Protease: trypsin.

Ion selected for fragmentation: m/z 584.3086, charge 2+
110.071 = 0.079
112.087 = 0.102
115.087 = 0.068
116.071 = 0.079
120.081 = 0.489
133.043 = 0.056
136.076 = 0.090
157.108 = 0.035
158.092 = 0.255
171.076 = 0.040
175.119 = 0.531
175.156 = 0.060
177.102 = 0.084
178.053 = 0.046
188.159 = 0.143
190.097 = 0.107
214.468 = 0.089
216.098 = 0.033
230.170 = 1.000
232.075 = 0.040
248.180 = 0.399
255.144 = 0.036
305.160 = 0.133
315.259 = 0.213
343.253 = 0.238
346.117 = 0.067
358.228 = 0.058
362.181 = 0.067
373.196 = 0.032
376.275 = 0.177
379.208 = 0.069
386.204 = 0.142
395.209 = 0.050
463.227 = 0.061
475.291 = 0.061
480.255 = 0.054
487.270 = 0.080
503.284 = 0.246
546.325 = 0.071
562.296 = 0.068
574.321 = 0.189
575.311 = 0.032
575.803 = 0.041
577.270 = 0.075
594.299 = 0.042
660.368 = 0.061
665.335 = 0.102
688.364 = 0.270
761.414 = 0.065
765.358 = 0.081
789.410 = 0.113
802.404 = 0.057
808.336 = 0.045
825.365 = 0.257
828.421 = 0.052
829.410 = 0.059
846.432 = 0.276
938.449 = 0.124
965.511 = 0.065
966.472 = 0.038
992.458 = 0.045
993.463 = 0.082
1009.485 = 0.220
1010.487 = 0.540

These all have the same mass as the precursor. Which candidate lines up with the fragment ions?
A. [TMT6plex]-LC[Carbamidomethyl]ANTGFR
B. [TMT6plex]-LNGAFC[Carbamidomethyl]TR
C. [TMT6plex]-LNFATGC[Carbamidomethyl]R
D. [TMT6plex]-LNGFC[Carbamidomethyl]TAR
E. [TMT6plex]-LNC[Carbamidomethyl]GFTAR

The answer is [TMT6plex]-LC[Carbamidomethyl]ANTGFR, option A.

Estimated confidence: confident, 99%
Peaks accounted for:
- imm. R-17, 112.087
- imm. F, 120.081
- imm. C(cam), 133.043
- y1-18, 157.108
- y1-17, 158.092
- y1, 175.119
- internal NT, 216.098
- cleaved tag, 230.170
- internal C[Carbamidomethyl]A, 232.075
- y2-17, 305.160
- a1, 315.259
- b1, 343.253
- internal C[Carbamidomethyl]AN, 346.117
- y3-17, 362.181
- y3, 379.208
- y4-17, 463.227
- a2, 475.291
- y4, 480.255
- b2, 503.284
- a3, 546.325
- b3, 574.321
- y5-17, 577.270
- y5, 594.299
- a4, 660.368
- y6, 665.335
- b4, 688.364
- a5, 761.414
- b5, 789.410
- y7-17, 808.336
- y7, 825.365
- b6-18, 828.421
- b6-17, 829.410
- b6, 846.432